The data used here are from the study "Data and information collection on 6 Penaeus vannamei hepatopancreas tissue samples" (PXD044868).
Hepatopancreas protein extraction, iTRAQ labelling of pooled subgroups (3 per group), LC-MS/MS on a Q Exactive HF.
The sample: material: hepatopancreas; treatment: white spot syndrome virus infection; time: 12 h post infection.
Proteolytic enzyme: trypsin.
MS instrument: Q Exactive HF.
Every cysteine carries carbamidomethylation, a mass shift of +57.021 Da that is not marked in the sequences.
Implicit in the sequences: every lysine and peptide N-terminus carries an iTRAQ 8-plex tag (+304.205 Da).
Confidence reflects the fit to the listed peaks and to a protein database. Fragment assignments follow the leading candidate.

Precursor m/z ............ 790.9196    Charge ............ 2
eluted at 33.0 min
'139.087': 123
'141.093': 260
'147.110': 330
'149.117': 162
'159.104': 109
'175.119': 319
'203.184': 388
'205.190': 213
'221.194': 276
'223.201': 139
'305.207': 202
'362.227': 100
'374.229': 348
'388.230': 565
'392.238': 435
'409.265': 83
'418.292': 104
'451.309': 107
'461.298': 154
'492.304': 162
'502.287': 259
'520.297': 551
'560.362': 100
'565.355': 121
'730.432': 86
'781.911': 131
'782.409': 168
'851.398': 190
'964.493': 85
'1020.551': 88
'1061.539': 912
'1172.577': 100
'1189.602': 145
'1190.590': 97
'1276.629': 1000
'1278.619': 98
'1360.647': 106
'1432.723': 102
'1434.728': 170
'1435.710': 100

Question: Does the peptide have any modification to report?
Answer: No, nothing to report.

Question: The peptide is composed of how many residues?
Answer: Residue count: 11.

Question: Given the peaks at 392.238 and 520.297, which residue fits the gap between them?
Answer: With a residue mass of 128.059, glutamine (Q) matches the gap of 128.059.

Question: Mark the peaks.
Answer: [(175.12, "y1"), (388.23, "y3"), (851.40, "y7"), (964.49, "y8"), (1061.54, "y9"), (1189.60, "y10"), (392.24, "b1"), (520.30, "b2"), (730.43, "b4"), (1172.58, "y10-NH3"), (502.29, "b2-H2O"), (492.30, "a2"), (781.91, "precursor-H2O^2"), (782.41, "precursor-NH3^2")]

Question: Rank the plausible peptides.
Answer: SQPLSFNDNVR
Probability: 99%
Competing matches: none

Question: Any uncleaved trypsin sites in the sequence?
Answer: There are none.

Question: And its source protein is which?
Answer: Trypsin (C7M84_012957, A0A3R7M720), residues 133 to 143 (shared; other genes: 6).

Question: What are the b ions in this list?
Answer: b1, b2 and b4.

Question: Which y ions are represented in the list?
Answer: y1, y3, y7, y8, y9 and y10.